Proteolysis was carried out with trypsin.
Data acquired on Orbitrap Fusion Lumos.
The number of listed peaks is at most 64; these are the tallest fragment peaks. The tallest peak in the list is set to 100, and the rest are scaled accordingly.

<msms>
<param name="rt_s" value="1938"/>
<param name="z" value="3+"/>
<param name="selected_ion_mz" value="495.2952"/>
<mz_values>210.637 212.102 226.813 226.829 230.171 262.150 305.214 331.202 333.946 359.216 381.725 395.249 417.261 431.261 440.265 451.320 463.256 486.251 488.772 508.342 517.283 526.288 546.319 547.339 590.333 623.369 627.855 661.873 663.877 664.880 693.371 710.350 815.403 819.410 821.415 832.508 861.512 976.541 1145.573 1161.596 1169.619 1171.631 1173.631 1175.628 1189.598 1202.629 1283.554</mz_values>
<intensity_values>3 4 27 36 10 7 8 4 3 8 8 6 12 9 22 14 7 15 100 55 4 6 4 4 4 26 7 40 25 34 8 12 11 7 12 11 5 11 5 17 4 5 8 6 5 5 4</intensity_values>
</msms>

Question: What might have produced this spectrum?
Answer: (+304.21)-RAETVDGK(+304.21)
Assignment confidence: 0.95

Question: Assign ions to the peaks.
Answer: b6++ at 488.772; y2 at 508.342; y3 at 623.369; y1 at 451.320; b6 at 976.541; b5++ at 431.261; whole tag at 305.214; b4++ at 381.725; b5 at 861.512; b7++ at 517.283; b3++ at 331.202

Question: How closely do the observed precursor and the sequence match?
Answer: The expected m/z is 495.2957, making the error -0.9 ppm.

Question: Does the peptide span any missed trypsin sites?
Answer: 1; cleavage was missed after R1.

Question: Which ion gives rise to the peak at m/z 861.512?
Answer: m/z 861.512 is identified as b5, representing the first 5 residues (RAETV), charge 1+.